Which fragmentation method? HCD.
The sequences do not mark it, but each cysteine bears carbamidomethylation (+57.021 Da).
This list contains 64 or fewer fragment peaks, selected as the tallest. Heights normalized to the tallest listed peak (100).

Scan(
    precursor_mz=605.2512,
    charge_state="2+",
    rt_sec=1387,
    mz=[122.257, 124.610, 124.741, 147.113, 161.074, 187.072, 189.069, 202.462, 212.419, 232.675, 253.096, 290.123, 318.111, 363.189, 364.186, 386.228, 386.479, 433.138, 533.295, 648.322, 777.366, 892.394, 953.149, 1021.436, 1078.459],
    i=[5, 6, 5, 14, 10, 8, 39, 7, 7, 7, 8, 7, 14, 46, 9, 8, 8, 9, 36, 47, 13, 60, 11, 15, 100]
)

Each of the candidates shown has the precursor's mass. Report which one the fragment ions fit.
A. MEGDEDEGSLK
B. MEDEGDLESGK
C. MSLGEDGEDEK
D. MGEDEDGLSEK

Final answer: D, MGEDEDGLSEK. b and y ions matched in the spectrum: 8 for A, 4 for B, 2 for C and 11 for D.

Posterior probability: 0.99
Annotation: 147.113 -> y1, 363.189 -> y3, 533.295 -> y5, 648.322 -> y6, 777.366 -> y7, 892.394 -> y8, 1021.436 -> y9, 1078.459 -> y10, 189.069 -> b2, 318.111 -> b3, 433.138 -> b4, 161.074 -> a2, 187.072 -> GE internal